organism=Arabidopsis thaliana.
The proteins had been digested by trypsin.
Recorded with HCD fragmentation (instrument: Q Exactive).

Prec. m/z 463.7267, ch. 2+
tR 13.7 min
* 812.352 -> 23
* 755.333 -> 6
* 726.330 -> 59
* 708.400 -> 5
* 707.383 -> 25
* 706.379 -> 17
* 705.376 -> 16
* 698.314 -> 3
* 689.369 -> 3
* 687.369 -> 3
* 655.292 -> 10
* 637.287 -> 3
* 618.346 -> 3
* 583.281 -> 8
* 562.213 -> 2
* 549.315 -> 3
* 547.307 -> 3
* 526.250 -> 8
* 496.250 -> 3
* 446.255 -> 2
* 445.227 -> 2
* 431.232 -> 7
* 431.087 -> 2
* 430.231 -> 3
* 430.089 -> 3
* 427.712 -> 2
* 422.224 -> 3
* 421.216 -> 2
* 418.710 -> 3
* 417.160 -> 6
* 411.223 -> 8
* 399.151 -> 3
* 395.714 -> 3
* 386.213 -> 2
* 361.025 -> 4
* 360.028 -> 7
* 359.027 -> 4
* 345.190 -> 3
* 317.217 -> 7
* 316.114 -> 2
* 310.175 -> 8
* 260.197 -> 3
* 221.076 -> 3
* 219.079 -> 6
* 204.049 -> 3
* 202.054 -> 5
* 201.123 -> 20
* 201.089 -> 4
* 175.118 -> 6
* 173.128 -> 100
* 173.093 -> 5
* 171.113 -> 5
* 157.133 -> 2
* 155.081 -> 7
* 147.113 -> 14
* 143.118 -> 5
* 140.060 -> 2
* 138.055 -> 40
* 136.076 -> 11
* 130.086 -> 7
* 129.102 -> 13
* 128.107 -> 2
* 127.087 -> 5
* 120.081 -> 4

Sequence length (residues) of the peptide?
Peptide length = 8 residues.

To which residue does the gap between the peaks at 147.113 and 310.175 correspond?
The gap is 163.062, which matches tyrosine (Y), residue mass 163.063.

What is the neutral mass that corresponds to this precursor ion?
Subtract 1.00728 from the m/z and multiply the result by 2: 925.439 Da.

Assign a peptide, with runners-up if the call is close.
SLAEDTYK (firm)

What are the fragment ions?
y(1)-H2O 129.102; y(1)-NH3 130.086; imm. Y 136.076; y(1) 147.113; a(2) 173.128; b(2) 201.123; y(2) 310.175; AED internal 316.114; y(3) 411.223; AEDT internal 417.160; y(4) 526.250; y(5)-H2O 637.287; y(5) 655.292; y(6) 726.330

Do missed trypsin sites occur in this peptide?
No.

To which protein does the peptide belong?
Outer envelope pore protein 16-1, chloroplastic (OEP161, Q9ZV24), residues 44 to 51.

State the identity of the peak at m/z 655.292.
At m/z 655.292: y(5), corresponding to the last 5 residues (EDTYK), charge 1+.